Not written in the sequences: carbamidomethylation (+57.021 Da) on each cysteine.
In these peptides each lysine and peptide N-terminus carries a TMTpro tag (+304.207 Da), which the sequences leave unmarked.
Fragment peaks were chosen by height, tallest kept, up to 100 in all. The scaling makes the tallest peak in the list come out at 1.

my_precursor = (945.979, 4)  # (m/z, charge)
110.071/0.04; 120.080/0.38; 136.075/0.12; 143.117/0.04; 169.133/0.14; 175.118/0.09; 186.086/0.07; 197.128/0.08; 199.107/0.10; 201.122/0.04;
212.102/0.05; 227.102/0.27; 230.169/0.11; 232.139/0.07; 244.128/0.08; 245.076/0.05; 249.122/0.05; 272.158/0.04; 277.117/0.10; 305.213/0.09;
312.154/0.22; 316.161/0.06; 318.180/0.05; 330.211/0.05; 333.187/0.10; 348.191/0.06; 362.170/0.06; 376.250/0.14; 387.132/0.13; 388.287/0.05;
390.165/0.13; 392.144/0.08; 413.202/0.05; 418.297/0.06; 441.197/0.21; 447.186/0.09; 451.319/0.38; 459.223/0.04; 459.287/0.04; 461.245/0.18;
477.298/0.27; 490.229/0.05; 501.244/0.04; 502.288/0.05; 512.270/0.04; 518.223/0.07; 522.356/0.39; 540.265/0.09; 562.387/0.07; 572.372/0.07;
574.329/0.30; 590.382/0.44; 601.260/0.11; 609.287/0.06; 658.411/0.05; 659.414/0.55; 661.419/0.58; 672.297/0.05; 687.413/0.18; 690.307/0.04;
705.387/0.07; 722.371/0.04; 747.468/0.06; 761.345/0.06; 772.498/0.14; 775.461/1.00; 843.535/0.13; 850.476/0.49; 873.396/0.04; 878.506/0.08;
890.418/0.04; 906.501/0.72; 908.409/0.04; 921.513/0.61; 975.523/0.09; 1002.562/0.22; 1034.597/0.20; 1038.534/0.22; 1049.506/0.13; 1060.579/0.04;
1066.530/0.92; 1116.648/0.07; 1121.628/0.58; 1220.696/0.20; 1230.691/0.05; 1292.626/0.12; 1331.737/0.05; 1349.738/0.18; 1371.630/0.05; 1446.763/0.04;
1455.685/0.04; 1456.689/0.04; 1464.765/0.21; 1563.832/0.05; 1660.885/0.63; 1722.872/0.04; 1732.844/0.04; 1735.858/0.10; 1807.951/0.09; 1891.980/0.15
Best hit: ATIANMCPEYGATAAFFPVDEVSIAYLLQTGR 99%
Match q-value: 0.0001; Protein match: Cytoplasmic aconitate hydratase (Aco1, P28271); Residues: 294-325; Neutral mass: 3779.887 Da; Order not fixed by the main ion series: P8-E9, G11-F16
Fragment annotation:
775.461,b5
1066.530,b7
906.501,b6
1660.885,y15
921.513,y8
1121.628,y10
661.419,b4
850.476,y7
590.382,b3
120.080,imm(F)
574.329,y5
227.102,internal PE
477.298,b2
312.154,internal PVD
1038.534,a7
1464.765,y13
441.197,internal PVDE
1034.597,y9
1220.696,y11
461.245,y4
687.413,y6
1349.738,y12
169.133,internal PV-CO
376.250,b1
390.165,internal PEY
387.132,internal CPE
1049.506,b7-NH3
136.075,imm(Y)
1292.626,b9
199.107,internal PE-CO
333.187,y3
1807.951,y16
540.265,internal PVDEV
305.213,cleaved tag
175.118,y1
447.186,internal PEYG
197.128,internal PV
878.506,a6
244.128,internal ATA
518.223,internal PEYGA
562.387,a3
572.372,b3-H2O
232.139,y2
186.086,internal AN
348.191,internal IAY
316.161,y3-NH3
747.468,a5
1563.832,y14
245.076,internal DE
1331.737,y12-H2O
1446.763,y13-H2O
1456.689,b10 M+1
1455.685,b10
459.287,b2-H2O
201.122,internal SI
459.223,internal FPVD
272.158,internal SIA

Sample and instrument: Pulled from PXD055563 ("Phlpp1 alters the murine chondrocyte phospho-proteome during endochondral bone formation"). Sample species: Mus musculus. enzyme=trypsin. Tandem mass spectra were obtained on Orbitrap Fusion Lumos.